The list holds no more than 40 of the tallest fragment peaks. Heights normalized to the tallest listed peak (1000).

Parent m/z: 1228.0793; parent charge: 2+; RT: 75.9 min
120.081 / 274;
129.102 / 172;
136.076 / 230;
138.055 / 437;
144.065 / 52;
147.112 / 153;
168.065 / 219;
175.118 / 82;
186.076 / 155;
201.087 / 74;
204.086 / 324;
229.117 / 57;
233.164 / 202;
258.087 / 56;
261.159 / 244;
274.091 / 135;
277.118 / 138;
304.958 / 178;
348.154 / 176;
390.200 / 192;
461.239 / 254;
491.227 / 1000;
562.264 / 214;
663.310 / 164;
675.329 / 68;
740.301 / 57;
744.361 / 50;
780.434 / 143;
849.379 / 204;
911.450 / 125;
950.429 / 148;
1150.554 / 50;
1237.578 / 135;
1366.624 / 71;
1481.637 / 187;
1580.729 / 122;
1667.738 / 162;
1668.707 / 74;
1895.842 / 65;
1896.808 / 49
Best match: LFEAVDLSVDESSLTGETAPC[+57.0215]SK, 99%
Formula: C104H167N25O41S; Error: -1.3 ppm; Share of listed intensity explained: 66%; Cleavages seen: 17 of 22; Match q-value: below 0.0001; From protein: Calcium-transporting ATPase type 2C member 1 (Atp2c1, Q80XR2); Species: Mus musculus; Residues whose order the peaks leave open: L1-F2, S13-L14, G16-E17, P20-S22
Fragment ions: 120.081 is imm. F | 129.102 is y1-H2O | 147.112 is y1 | 201.087 is int(EA) | 229.117 is int(DL) | 233.164 is a2 | 261.159 is b2 | 277.118 is int(FE) | 348.154 is int(FEA) | 390.200 is b3 | 461.239 is b4 | 491.227 is y4 | 562.264 is y5 | 663.310 is y6 | 675.329 is b6 | 849.379 is y8 | 950.429 is y9 | 1150.554 is y11 | 1237.578 is y12 | 1366.624 is y13 | 1481.637 is y14 | 1580.729 is y15 | 1667.738 is y16 | 1895.842 is y18

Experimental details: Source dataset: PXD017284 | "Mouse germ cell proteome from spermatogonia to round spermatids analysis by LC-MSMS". Species of origin: Mus musculus. Digestion enzyme: trypsin. MS instrument: Q Exactive HF | fragmentation: HCD.